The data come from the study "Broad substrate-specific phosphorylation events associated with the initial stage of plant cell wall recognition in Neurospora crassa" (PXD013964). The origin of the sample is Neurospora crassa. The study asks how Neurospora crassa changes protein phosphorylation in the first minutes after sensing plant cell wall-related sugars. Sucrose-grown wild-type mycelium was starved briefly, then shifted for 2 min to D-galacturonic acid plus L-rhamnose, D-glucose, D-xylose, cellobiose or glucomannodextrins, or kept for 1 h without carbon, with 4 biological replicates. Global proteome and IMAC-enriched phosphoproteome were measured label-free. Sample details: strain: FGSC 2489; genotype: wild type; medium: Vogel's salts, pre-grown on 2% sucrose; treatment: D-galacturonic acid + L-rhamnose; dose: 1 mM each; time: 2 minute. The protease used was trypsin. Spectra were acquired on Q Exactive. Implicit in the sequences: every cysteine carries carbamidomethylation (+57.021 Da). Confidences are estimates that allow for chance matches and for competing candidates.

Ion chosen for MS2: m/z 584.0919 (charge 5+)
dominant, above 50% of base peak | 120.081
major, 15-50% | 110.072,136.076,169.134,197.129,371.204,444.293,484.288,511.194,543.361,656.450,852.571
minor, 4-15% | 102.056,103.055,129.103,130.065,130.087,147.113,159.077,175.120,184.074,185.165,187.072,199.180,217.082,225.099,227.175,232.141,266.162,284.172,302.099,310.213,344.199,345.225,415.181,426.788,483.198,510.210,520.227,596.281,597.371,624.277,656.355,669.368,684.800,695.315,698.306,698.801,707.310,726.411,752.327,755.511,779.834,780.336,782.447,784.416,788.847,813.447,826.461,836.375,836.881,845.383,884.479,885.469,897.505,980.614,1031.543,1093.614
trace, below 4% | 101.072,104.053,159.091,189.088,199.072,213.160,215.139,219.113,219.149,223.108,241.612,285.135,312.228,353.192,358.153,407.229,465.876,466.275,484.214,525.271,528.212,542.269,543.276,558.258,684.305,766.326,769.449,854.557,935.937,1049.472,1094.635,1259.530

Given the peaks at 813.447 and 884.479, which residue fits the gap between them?
Spacing 71.032 -> alanine (A), residue mass 71.037.

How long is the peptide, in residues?
Residues: 26.

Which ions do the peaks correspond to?
147.11: y1 +K | 284.17: y2 +H | 371.20: y3 +S | 484.29: y4 +L | 597.37: y5 +I | 726.41: y6 +E | 813.45: y7 +S | 407.23: y7²⁺ | 884.48: y8 +A | 1031.54: y9 +F | 528.21: b4 | 707.31: b13²⁺ | 788.85: b14²⁺ +Y | 845.38: b15²⁺ +I | 596.28: b16³⁺ +P | 129.10: y1-H2O | 130.09: y1-NH3 | 266.16: y2-H2O | 353.19: y3-H2O | 466.28: y4-H2O | 510.21: b4-H2O | 511.19: b4-NH3 | 624.28: b5-NH3 | 695.32: b6-NH3 | 752.33: b7-NH3 | 484.21: b9-H2O²⁺ | 1259.53: b12-NH3 | 698.31: b13-H2O²⁺ | 698.80: b13-NH3²⁺ | 779.83: b14-H2O²⁺ | 780.34: b14-NH3²⁺ | 836.38: b15-H2O²⁺ | 836.88: b15-NH3²⁺ | 101.07: a1 | 159.08: int(AS) | 169.13: int(PV-CO) | 187.07: int(GE) | 189.09: int(ES-CO) | 197.13: int(PV) | 199.07: int(ES-H2O) | 199.18: int(IL-CO) | 217.08: int(ES) | 219.11: int(FA) | 225.10: int(SH) | 227.18: int(IL) | 285.14: int(FH) | 310.21: int(IPV) | 344.20: int(PVF) | 358.15: int(GHY) | 102.06: immonium E | 110.07: immonium H | 120.08: immonium F | 136.08: immonium Y

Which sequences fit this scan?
{"QDFHIAGESYAGHYIPVFASEILSHK": 0.99}

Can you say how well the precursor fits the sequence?
m/z calculated: 584.0921. Resulting error: -0.4 ppm.

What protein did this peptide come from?
Carboxypeptidase Y homolog A (cpyA, Q7RXW8), residues 270 to 295.

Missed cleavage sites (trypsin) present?
None were missed.

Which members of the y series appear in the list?
y1, y2, y3, y4, y5, y6, y7, y8 and y9.